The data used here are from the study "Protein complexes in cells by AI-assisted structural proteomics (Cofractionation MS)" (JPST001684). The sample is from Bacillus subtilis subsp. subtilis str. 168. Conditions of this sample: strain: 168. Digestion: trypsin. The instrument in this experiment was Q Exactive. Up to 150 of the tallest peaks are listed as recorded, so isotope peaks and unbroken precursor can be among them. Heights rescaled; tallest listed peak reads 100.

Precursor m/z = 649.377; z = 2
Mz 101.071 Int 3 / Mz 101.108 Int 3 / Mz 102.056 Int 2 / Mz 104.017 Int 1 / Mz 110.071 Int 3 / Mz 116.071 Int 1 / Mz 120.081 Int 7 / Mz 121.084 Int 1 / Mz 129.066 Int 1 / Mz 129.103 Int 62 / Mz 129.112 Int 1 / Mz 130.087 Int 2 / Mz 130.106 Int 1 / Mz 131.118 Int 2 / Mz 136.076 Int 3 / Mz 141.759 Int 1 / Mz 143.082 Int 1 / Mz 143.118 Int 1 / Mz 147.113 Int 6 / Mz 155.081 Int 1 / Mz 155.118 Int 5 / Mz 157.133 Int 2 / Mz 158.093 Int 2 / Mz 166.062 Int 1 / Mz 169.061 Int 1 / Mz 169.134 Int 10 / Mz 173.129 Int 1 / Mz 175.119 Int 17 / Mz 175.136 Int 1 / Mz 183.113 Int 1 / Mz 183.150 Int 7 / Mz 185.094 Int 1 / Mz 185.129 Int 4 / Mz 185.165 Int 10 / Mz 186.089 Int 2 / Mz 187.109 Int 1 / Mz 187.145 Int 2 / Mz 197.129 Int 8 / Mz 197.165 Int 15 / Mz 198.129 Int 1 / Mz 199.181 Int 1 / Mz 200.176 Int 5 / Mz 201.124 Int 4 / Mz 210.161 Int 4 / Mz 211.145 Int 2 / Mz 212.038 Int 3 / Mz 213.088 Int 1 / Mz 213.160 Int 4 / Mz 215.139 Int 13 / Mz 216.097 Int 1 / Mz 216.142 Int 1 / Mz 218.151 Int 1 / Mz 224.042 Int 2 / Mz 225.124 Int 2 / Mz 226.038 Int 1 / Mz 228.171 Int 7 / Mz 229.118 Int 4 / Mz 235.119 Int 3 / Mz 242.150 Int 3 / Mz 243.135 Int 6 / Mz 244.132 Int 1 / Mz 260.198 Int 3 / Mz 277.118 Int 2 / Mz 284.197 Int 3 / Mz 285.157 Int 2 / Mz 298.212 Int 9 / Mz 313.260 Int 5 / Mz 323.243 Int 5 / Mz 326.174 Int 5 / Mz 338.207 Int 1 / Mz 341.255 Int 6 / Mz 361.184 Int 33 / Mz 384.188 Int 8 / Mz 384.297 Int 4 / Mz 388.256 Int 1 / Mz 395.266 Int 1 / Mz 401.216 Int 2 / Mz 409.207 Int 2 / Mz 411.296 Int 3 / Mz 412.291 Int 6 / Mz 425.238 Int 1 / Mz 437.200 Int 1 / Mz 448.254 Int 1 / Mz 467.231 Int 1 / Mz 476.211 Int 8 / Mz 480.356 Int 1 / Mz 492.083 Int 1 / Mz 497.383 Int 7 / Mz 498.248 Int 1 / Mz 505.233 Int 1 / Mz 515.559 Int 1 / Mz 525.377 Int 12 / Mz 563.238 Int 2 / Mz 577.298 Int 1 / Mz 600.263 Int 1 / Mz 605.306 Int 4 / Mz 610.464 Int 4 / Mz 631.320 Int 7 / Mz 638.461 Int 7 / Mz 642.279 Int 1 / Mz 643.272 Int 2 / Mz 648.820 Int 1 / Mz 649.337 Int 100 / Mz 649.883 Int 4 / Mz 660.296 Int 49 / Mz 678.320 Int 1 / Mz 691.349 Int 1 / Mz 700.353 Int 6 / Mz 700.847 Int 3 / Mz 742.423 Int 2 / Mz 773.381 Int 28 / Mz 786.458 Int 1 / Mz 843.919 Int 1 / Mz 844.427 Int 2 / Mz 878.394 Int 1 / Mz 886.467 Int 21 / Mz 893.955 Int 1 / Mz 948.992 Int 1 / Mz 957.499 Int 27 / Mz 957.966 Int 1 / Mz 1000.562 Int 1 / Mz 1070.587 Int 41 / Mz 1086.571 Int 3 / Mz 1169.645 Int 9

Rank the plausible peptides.
KVLAIIPSN[Deamidated]GER
Match probability: 0.99
Competing matches: -

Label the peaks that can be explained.
- 660.296: y6+
- 1070.587: y10+
- 361.184: y3+
- 773.381: y7+
- 957.499: y9+
- 886.467: y8+
- 175.119: y1+
- 525.377: b5+
- 185.165: internal-VL-CO
- 1169.645: y11+
- 298.212: internal-LAI
- 476.211: y4+
- 638.461: b6+
- 228.171: b2+
- 497.383: a5+
- 341.255: b3+
- 412.291: b4+
- 313.260: a3+
- 323.243: b3-H2O+
- 200.176: a2+
- 210.161: b2-H2O+
- 610.464: a6+
- 213.160: internal-VL
- 185.129: internal-LA
- 384.297: a4+
- 284.197: internal-VLA
- 101.108: a1+
- 411.296: internal-LAII
- 211.145: b2-NH3+
- 643.272: y6-NH3+
- 563.238: y5+
- 157.133: internal-LA-CO
- 158.093: y1-NH3+
- 102.056: immonium E
- 395.266: b4-NH3+
- 642.279: y6-H2O+
- 185.094: internal-PS
- 129.112: immonium R

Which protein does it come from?
Cysteine synthase (cysK, P37887), residues 287 to 298.

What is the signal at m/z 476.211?
It is y4+ at m/z 476.211: the last 4 residues (NGER), charge 1+.

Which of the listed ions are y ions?
y1, y3, y4, y5, y6, y7, y8, y9, y10 and y11.

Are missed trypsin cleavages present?
n = 1; after K1.